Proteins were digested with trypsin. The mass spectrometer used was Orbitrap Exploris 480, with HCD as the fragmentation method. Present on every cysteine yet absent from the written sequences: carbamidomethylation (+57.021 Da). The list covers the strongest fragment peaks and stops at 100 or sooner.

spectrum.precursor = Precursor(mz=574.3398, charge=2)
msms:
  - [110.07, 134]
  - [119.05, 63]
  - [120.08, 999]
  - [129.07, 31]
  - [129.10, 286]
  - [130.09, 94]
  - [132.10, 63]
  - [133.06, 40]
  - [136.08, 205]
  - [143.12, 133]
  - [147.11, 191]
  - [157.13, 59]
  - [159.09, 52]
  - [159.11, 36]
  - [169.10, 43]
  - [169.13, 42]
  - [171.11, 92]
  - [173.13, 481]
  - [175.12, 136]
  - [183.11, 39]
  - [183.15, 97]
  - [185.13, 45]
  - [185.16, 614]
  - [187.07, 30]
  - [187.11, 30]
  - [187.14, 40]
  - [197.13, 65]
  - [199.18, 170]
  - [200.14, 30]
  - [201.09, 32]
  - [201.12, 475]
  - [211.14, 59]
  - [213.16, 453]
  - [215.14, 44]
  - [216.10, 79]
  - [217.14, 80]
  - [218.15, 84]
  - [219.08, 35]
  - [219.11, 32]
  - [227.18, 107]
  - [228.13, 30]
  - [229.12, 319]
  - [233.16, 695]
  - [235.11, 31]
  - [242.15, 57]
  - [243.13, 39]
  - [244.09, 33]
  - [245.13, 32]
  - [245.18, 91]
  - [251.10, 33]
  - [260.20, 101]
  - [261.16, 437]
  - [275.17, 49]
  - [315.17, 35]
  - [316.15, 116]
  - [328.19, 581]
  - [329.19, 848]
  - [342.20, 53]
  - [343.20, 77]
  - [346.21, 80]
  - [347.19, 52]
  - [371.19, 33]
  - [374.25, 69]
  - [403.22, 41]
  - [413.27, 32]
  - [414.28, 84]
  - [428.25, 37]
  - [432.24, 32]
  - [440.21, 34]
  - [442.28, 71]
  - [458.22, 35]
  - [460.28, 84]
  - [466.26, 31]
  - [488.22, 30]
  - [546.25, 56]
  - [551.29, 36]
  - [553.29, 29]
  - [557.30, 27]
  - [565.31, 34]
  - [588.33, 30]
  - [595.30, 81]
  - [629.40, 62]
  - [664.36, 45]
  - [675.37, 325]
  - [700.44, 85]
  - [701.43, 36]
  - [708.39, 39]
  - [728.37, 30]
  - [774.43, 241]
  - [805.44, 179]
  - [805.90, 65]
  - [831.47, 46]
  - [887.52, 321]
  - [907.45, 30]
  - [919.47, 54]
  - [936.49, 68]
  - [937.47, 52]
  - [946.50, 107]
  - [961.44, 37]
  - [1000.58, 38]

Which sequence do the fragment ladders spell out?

Precursor record: m/z 574.3398 | charge 2+ | neutral mass 1146.665 Da.

y ladder from the C-terminus, baseline water + proton = 19.018:
y1 147.11: +128.09 = K
y2 218.15: +71.04 = A
y3 347.19: +129.04 = E
y4 460.28: +113.09 = L/I
y5 588.33: +128.05 = Q
y6 675.37: +87.04 = S
y7 774.43: +99.06 = V
y8 887.52: +113.09 = L/I
From the last y ion up to MH+: 260.15 = a mass that would fit F + L/I

b ladder as read from the N-terminus, with a proton (1.007) as the base:
b2 261.16: +260.15 = a mass that would fit F + L/I
b3 374.25: +113.09 = L/I

Sequence with mass gaps: (260.15 Da)LVSQLEAK. Mass does not tell L from I, so L stands for either.

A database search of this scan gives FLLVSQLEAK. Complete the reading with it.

The gap of 260.15 is FL, calculated 260.152.
Calculated mass 1146.665 Da; observed 1146.665 Da.

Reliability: 0.99
Labelled peaks:
- 120.08: F immonium
- 129.10: y1-18
- 130.09: y1-17
- 147.11: y1
- 200.14: y2-18
- 201.12: y2-17
- 218.15: y2
- 233.16: a2
- 261.16: b2
- 315.17: internal-VSQ
- 329.19: y3-18
- 347.19: y3
- 371.19: internal-QLE
- 374.25: b3
- 413.27: internal-LLVS
- 428.25: internal-LVSQ
- 458.22: internal-SQLE
- 460.28: y4
- 588.33: y5
- 675.37: y6
- 774.43: y7
- 887.52: y8
Likely co-fragmented peptide: VIMPLYGDLK, 2+, precursor 574.82. Ions: b2 213.16, y2 260.20, y5 595.30, y6 708.39, y7 805.44, y8 936.49